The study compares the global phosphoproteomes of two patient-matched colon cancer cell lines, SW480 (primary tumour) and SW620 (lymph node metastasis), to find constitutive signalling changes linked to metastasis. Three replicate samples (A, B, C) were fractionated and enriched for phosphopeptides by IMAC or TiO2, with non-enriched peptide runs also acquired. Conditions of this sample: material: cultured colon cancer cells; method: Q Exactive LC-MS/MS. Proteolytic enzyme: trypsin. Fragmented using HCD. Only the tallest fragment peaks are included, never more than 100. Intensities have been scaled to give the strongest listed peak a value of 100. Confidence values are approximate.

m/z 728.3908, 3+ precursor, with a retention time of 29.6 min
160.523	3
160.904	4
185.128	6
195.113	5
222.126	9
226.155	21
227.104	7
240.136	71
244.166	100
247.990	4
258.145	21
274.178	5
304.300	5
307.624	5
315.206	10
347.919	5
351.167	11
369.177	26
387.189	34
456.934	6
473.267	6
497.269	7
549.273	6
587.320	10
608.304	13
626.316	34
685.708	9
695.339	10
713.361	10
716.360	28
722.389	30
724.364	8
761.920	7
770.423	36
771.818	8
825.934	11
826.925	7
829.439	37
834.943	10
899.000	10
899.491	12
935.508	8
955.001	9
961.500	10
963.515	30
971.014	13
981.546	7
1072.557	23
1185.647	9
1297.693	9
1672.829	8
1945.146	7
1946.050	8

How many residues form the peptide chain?
Length: 19 residues.

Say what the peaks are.
244.17 y2, 315.21 y3, 473.27 y5, 587.32 y6, 716.36 y7, 829.44 y8, 1072.56 y10, 1185.65 y11, 770.42 y14^2+, 834.94 y15^2+, 899.00 y16^2+, 963.52 y17^2+, 258.15 b2, 387.19 b3, 226.16 y2-H2O, 761.92 y14-NH3^2+, 825.93 y15-H2O^2+, 955.00 y17-NH3^2+, 240.14 b2-H2O, 369.18 b3-H2O, 497.27 b4-H2O, 626.32 b5-H2O, 724.36 b6-NH3, 961.50 b17-H2O^2+, 722.39 prec-H2O^3+, 227.10 int EP

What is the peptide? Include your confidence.
EKEKEPEKLDKLENSAAPK - very strong